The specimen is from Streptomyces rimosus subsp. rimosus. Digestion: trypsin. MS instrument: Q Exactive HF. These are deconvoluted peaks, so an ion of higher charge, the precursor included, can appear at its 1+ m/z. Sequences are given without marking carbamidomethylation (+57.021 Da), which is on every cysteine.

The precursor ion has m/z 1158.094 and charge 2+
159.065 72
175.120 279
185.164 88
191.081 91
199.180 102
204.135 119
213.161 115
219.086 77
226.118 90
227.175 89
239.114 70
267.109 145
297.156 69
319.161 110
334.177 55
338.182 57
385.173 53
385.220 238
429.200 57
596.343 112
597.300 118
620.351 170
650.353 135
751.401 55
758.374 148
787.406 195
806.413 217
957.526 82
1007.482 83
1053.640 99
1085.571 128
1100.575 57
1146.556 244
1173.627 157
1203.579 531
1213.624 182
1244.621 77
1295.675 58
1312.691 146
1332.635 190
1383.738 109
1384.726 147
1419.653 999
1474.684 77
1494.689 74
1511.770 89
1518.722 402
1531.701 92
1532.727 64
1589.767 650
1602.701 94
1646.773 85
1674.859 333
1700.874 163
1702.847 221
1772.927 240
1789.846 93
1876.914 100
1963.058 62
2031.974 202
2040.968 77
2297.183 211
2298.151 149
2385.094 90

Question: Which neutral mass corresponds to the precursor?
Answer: First m/z − 1.00728, then × 2: 2314.173 Da.

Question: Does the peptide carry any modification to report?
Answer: No, nothing to report.

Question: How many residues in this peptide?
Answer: The peptide is 21 residues long.

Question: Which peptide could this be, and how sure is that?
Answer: LPTETVYQAVQQAVHTTTATR
Est. probability: 0.90

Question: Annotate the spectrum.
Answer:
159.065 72 unassigned
175.120 279 y1
185.164 88 unassigned
191.081 91 unassigned
199.180 102 unassigned
204.135 119 unassigned
213.161 115 unassigned
219.086 77 unassigned
226.118 90 unassigned
227.175 89 unassigned
239.114 70 unassigned
267.109 145 unassigned
297.156 69 unassigned
319.161 110 unassigned
334.177 55 unassigned
338.182 57 unassigned
385.173 53 unassigned
385.220 238 unassigned
429.200 57 unassigned
596.343 112 unassigned
597.300 118 unassigned
620.351 170 unassigned
650.353 135 y6
751.401 55 unassigned
758.374 148 unassigned
787.406 195 y7
806.413 217 unassigned
957.526 82 y9
1007.482 83 unassigned
1053.640 99 unassigned
1085.571 128 y10
1100.575 57 unassigned
1146.556 244 unassigned
1173.627 157 unassigned
1203.579 531 unassigned
1213.624 182 y11
1244.621 77 unassigned
1295.675 58 y12-NH3
1312.691 146 y12
1332.635 190 unassigned
1383.738 109 y13
1384.726 147 unassigned
1419.653 999 unassigned
1474.684 77 unassigned
1494.689 74 unassigned
1511.770 89 y14
1518.722 402 unassigned
1531.701 92 unassigned
1532.727 64 unassigned
1589.767 650 unassigned
1602.701 94 unassigned
1646.773 85 unassigned
1674.859 333 y15
1700.874 163 unassigned
1702.847 221 unassigned
1772.927 240 unassigned
1789.846 93 unassigned
1876.914 100 unassigned
1963.058 62 unassigned
2031.974 202 unassigned
2040.968 77 unassigned
2297.183 211 unassigned
2298.151 149 unassigned
2385.094 90 unassigned

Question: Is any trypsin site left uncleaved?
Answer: No missed cleavages.